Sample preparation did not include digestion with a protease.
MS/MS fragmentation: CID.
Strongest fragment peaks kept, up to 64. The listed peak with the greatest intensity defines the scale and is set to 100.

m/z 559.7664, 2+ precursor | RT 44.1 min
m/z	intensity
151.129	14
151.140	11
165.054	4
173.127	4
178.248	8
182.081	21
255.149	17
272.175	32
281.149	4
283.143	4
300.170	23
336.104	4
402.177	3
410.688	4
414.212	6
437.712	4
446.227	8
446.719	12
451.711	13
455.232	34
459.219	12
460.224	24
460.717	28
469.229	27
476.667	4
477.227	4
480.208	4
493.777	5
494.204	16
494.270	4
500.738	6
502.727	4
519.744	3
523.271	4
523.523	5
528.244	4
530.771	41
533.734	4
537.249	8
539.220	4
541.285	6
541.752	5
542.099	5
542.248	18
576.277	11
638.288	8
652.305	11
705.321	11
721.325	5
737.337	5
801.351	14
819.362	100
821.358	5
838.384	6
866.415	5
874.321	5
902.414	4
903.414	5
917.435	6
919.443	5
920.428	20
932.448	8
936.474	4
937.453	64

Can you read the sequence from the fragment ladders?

A precursor at m/z 559.7664 with charge 2+ means a neutral mass of 1117.518 Da.

y ladder, read from the C-terminal end, beginning with water plus a proton (19.018):
y1 182.081: +163.063 = Y
y2 281.149: +99.068 = V
y? 576.277: +295.128 = residues not identified by this step
y? 705.321: +129.044 = E
y? 819.362: +114.041 = N
y? 932.448: +113.086 = L/I
From the last y ion to the intact peptide (MH+): 186.08 = W

Beginning at a proton (1.007), read the b ions from the N-terminus:
b2 300.170: +299.163 = a gap consistent with L/I + W
b3 414.212: +114.042 = N
b? 737.337: +323.125 = a gap consistent with H + W
b? 838.384: +101.047 = T
b? 937.453: +99.069 = V
From the last b ion to the whole peptide (MH+, less water): 163.06 = Y

b 737.337 plus y 576.277 differs from the neutral mass plus two protons by 194.08 = a gap consistent with G + H

The steps fix WLNE[194.08 Da]TVY, where a mass stands for residues that they leave open. Leu and Ile weigh the same, so both are written L.

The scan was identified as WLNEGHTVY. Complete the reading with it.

194.08: GH, 194.080 by calculation
The peptide's calculated mass is 1117.519 Da.

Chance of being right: 99%
Assignments: 182.081 y1, 272.175 a2, 281.149 y2, 300.170 b2, 410.688 b7-H2O++, 414.212 b3, 460.224 b8-H2O++, 460.717 b8-NH3++, 469.229 b8++, 576.277 y5, 705.321 y6, 737.337 b6, 801.351 y7-H2O, 819.362 y7, 821.358 b7-NH3, 838.384 b7, 919.443 b8-H2O, 920.428 b8-NH3, 932.448 y8, 937.453 b8